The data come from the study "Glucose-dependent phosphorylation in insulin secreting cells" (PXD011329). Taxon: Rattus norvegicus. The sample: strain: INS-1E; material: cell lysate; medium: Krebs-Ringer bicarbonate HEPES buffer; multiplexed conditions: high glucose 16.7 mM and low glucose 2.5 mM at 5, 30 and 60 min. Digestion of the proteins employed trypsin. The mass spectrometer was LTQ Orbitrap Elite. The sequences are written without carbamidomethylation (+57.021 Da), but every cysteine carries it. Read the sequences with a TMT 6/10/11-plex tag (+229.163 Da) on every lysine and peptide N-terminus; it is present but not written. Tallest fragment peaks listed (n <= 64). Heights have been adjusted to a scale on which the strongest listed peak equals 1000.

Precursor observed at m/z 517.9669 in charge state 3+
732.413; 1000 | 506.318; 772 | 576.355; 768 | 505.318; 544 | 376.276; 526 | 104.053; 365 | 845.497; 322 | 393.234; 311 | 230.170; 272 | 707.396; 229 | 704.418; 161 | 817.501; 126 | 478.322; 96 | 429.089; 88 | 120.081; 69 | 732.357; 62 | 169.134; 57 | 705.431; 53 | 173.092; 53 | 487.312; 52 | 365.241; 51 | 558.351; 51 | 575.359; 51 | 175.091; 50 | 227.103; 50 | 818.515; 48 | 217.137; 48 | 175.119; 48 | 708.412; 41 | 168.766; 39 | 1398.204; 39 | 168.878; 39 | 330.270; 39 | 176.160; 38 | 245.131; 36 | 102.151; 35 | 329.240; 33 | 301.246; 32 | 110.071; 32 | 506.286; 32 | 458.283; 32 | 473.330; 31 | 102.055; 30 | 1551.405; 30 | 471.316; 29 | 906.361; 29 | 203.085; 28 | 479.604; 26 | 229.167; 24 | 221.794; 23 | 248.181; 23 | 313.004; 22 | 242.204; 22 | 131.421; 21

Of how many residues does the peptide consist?
9 residues.

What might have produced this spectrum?
YLPELMAEK (confident, 99%)

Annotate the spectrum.
102.055  imm E
104.053  imm M
175.091  internal MA-CO
203.085  internal MA
217.137  internal LM-CO
227.103  internal PE
230.170  intact tag
245.131  internal LM
365.241  a1
376.276  y1
393.234  b1
478.322  a2
487.312  y2-H2O
505.318  y2
506.318  b2
558.351  y3-H2O
576.355  y3
704.418  a4
707.396  y4
732.413  b4
817.501  a5
845.497  b5

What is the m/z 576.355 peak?
At m/z 576.355: y3, corresponding to the last 3 residues (AEK), charge 1+.

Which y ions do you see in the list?
y1, y2, y3 and y4.

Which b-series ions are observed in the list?
b1, b2, b4 and b5.

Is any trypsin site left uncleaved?
No, none.